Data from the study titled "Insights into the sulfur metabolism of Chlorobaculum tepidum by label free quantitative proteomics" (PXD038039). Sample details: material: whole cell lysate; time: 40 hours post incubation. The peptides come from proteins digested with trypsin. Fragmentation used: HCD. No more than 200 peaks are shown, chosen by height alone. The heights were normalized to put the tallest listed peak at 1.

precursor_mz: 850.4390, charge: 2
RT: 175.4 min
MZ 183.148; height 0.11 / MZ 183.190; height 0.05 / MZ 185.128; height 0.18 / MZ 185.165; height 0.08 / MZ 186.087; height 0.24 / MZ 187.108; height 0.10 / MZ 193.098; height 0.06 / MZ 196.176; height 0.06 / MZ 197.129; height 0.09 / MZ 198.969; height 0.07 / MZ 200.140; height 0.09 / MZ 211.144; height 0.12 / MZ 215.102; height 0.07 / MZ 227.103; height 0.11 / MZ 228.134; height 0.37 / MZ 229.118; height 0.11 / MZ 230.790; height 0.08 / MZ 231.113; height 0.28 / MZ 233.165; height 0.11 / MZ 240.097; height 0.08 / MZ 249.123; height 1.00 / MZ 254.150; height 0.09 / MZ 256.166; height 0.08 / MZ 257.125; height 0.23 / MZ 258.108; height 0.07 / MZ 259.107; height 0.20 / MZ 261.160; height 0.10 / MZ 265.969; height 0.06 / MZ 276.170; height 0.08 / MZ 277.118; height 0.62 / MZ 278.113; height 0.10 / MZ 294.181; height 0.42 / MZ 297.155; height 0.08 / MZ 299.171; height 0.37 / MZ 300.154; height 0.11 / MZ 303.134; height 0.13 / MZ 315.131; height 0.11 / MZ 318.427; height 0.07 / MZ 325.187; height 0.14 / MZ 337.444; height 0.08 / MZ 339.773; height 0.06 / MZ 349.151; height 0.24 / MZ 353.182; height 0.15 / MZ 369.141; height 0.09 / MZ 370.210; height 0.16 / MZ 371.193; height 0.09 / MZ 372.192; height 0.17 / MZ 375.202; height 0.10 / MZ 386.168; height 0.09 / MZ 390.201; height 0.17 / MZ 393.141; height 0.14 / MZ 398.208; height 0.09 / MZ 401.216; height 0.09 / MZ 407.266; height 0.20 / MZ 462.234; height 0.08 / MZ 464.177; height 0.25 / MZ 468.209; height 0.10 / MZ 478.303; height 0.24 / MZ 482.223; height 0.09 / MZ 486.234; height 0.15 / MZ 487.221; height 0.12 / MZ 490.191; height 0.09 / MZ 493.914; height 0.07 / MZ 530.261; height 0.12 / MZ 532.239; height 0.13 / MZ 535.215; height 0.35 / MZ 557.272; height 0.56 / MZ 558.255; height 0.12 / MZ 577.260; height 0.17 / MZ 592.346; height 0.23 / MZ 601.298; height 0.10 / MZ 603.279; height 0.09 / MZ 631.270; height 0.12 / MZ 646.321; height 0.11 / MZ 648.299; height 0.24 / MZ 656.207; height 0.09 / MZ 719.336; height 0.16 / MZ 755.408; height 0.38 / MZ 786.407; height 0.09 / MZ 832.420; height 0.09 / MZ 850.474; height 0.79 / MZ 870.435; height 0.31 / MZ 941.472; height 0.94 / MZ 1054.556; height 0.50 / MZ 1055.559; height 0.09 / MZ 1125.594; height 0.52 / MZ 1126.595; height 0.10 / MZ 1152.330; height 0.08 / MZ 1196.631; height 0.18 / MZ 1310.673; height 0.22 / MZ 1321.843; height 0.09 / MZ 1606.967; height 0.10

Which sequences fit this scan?
EFLNAAIADYNALFK (confidence 99%)

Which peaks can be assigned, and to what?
{"185.128": "AI internal", "186.087": "NA internal", "200.140": "LN-28 internal", "228.134": "LN internal", "233.165": "FL-28 internal", "249.123": "a2", "256.166": "AAI internal", "257.125": "NAA internal", "259.107": "b2-18", "261.160": "FL internal", "276.170": "y2-18", "277.118": "b2", "278.113": "YN internal", "294.181": "y2", "299.171": "LNA internal", "300.154": "IAD internal", "349.151": "YNA internal", "370.210": "LNAA internal", "371.193": "AIAD internal", "372.192": "b3-18", "375.202": "FLN internal", "390.201": "b3", "393.141": "DYN internal", "407.266": "y3", "462.234": "y8-18^2", "464.177": "ADYN internal", "478.303": "y4", "486.234": "b4-18", "487.221": "b4-17", "557.272": "b5-18", "558.255": "b5-17", "592.346": "y5", "646.321": "b6", "755.408": "y6", "870.435": "y7", "941.472": "y8", "1054.556": "y9", "1055.559": "y9+i", "1125.594": "y10", "1126.595": "y10+i", "1196.631": "y11", "1310.673": "y12"}

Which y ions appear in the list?
y2, y3, y4, y5, y6, y7, y8, y9, y10, y11 and y12.